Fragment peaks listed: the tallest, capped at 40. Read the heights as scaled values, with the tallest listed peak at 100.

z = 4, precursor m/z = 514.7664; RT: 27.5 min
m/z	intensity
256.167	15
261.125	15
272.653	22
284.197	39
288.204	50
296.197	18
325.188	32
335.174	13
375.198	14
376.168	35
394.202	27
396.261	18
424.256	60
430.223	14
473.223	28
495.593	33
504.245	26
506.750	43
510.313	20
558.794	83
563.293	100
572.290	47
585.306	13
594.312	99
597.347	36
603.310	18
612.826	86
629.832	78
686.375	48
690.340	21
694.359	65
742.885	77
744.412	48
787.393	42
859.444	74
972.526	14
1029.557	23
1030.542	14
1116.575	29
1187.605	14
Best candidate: PFMPVPYVIEQTHRGER, strong
Modifications: none
Matched intensity: 33%
Backbone bonds with an ion: 7 of 16
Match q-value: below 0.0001
Protein: ATP-dependent Clp protease proteolytic subunit 1 (clpP1, Q1DAT0)
Protein positions: 2-18
Matched peaks:
mz,ion
376.168,b3
473.223,b4
495.593,y12^3+
506.750,y8^2+
563.293,y9^2+
572.290,b5
612.826,y10^2+
694.359,y11^2+
742.885,y12^2+
Looks chimeric with: AVLAASGLDFSHVVR (3+), giving b3 284.197, y4 510.313, y5 597.347, y6 744.412, y7 859.444, y8 972.526, y10 1116.575

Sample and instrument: Species: Myxococcus xanthus DK 1622. Conditions of this sample: strain: DK1622 background; material: cells. Enzyme used for proteolysis: trypsin. Spectra were recorded on Orbitrap Exploris 480 using HCD fragmentation.